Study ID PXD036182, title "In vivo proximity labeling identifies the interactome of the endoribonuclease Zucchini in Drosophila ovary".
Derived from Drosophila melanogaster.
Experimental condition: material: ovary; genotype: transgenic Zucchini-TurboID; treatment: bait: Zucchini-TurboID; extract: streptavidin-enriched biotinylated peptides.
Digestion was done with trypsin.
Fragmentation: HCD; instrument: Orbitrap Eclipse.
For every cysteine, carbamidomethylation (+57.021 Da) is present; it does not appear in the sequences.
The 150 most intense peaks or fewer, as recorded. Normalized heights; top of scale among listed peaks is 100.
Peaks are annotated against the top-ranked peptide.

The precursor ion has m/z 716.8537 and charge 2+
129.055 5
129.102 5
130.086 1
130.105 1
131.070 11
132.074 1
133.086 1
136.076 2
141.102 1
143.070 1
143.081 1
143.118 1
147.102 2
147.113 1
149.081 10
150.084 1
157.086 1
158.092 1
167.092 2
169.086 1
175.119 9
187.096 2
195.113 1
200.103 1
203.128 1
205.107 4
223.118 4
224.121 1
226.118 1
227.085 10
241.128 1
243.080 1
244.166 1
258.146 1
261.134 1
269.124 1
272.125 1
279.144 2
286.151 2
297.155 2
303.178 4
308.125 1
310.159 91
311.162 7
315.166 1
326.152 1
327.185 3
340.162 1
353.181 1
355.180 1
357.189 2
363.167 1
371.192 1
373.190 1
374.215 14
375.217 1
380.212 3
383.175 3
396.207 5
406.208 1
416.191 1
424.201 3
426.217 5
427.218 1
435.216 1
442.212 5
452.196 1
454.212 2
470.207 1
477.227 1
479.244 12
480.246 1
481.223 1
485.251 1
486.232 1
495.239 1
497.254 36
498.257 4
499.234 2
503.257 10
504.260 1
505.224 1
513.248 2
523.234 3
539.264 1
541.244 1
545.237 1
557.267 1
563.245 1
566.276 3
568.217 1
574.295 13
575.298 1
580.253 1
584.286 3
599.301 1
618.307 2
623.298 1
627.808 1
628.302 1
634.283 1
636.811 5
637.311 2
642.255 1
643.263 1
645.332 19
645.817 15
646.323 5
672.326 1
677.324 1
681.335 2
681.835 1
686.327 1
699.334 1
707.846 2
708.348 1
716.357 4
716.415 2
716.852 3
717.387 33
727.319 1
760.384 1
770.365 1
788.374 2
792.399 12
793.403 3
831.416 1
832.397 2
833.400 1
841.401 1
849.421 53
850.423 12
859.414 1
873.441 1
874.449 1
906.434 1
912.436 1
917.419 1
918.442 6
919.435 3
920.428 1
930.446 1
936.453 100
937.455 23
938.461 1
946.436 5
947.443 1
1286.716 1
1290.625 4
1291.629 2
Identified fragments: y1 (175.12) | y2 (303.18) | y3 (374.22) | y4 (503.26) | y5 (574.30) | y6 (645.33) | y7 (792.40) | y8 (849.42) | y9 (936.45) | y10 (1290.63) | y10++ (645.82) | y11++ (681.34) | b2 (143.08) | b3 (497.25) | b4 (584.29) | b6 (788.37) | b7 (859.41) | b8 (930.45) | y1-NH3 (158.09) | y2-NH3 (286.15) | y3-NH3 (357.19) | y4-H2O (485.25) | y4-NH3 (486.23) | y5-NH3 (557.27) | y6-NH3 (628.30) | y8-H2O (831.42) | y8-NH3 (832.40) | y9-H2O (918.44) | y10-H2O++ (636.81) | y11-H2O++ (672.33) | b3-H2O (479.24) | b4-H2O (566.28) | b5-H2O (623.30) | b6-H2O (770.37) | b7-H2O (841.40) | b8-H2O (912.44) | a6 (760.38) | parent-H2O++ (707.85) | parent++ (716.85) | AQ internal (200.10) | AAE internal (272.13) | SGFA internal (363.17) | K(bio)S-H2O internal (424.20) | AK(bio) internal (426.22) | K(bio)S internal (442.21) | K(bio)SG-H2O internal (481.22) | AK(bio)S-H2O internal (495.24) | K(bio)SG internal (499.23) | AK(bio)S internal (513.25) | y3 isotope (375.22) | AK(bio) internal isotope (427.22) | b3-H2O isotope (480.25) | b3 isotope (498.26) | y4 isotope (504.26) | y5 isotope (575.30) | y10-H2O++ isotope (637.31) | y10++ isotope (646.32) | y11++ isotope (681.84) | parent-H2O++ isotope (708.35) | y7 isotope (793.40) | y8-NH3 isotope (833.40) | y8 isotope (850.42) | y9 isotope (937.46) | y9 2nd isotope (938.46) | y10 isotope (1291.63)
Call: AAK(bio)SGFAAEAQR [fairly confident, 90%]
Mods: biotinylation on K3
Calculated monoisotopic mass: 1431.6929 Da
Intensity explained: 61%
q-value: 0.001
Protein match: Transgelin (Chd64, Q9VZI1)
Measured neutral mass: 1431.693 Da